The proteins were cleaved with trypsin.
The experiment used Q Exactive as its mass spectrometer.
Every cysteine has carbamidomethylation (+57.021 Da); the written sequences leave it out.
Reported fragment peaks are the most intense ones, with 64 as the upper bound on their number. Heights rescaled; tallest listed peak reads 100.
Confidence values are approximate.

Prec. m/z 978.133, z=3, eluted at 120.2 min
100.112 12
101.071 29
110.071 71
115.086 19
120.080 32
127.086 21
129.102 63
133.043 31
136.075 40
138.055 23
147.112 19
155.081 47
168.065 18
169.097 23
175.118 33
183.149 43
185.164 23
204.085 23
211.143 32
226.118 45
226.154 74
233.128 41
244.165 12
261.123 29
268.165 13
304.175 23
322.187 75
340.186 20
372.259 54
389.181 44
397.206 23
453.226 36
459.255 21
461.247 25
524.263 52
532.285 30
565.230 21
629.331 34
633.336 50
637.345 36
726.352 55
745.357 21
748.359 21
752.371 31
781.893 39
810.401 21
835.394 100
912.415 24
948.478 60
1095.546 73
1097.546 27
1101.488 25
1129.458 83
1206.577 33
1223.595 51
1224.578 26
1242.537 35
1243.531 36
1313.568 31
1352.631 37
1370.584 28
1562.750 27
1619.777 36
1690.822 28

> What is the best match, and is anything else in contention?
AIHMALDCCGIAGPLEQFISDTCPKK [almost certain]

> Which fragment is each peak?
y7 (835.394), b10 (1129.458), b3 (322.187), PK internal (226.154), y9 (1095.546), imm H (110.071), y1-H2O (129.102), y8 (948.478), y3 (372.259), b5 (524.263), y10 (1223.595), y5 (633.336), GP internal (155.081), AGP internal (226.118), PL-CO internal (183.149), y13 2+ (781.893), y11 (1352.631), b11 iso1 (1243.531), y14 (1619.777), b6 (637.345), b4 (453.226), b11 (1242.537), y10-NH3 (1206.577), PL internal (211.143), imm F (120.080), imm C(cam) (133.043), b7 (752.371), b12 (1313.568), y4 (532.285), imm Q (101.071), y15 (1690.822), b13 (1370.584), b8 (912.415), b3-H2O (304.175), GPLE internal (397.206), y6 (748.359), GP-CO internal (127.086), y14 2+ (810.401), b10 2+ (565.230), PLE internal (340.186), y1 (147.112), GPL internal (268.165)

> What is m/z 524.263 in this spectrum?
Identity of m/z 524.263: b5 - the first 5 residues (AIHMA), charge 1+.

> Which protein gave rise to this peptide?
CD9 antigen (Cd9, P40240), residues 143 to 168.